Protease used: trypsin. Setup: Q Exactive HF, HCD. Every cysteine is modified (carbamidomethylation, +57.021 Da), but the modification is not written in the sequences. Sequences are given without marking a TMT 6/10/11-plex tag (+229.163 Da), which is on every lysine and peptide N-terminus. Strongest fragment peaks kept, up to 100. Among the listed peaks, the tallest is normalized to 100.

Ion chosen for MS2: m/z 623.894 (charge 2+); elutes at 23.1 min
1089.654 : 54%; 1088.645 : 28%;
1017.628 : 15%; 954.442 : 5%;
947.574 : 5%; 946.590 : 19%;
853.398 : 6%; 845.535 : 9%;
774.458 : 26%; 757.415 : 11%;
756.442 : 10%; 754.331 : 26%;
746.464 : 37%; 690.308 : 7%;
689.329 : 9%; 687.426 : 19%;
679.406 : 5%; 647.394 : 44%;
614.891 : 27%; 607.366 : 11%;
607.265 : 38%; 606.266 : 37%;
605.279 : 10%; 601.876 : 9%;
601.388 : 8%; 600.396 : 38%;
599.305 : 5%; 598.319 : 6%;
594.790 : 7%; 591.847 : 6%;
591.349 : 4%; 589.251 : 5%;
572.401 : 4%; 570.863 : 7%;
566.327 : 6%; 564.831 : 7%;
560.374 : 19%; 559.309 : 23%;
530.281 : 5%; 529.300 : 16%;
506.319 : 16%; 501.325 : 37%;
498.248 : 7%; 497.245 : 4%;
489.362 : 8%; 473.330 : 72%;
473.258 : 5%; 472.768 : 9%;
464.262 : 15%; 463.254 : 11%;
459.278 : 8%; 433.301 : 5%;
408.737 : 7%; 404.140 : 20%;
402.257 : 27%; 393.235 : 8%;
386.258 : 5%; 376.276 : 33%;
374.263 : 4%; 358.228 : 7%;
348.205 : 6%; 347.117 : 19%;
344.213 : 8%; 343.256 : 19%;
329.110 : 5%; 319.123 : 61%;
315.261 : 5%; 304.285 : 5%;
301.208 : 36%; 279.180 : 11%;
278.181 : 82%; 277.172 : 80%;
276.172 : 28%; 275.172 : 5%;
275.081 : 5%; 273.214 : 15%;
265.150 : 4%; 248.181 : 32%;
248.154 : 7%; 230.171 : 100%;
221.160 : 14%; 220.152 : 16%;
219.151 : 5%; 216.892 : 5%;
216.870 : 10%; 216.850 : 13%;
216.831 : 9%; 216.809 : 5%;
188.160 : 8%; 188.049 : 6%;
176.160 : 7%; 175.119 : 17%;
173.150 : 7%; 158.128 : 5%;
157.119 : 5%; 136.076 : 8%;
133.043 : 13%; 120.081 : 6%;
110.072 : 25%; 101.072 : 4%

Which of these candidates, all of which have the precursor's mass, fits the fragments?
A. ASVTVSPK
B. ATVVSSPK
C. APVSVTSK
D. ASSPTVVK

Pick B, ATVVSSPK.

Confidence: almost certain, 99%
Assignments:
230.171 → whole tag
273.214 → a1
301.208 → b1
374.263 → a2
376.276 → y1
402.257 → b2
473.330 → y2
501.325 → b3
572.401 → a4
600.396 → b4
614.891 → precursor-18^2
647.394 → y4
687.426 → b5
746.464 → y5
756.442 → b6-18
774.458 → b6
845.535 → y6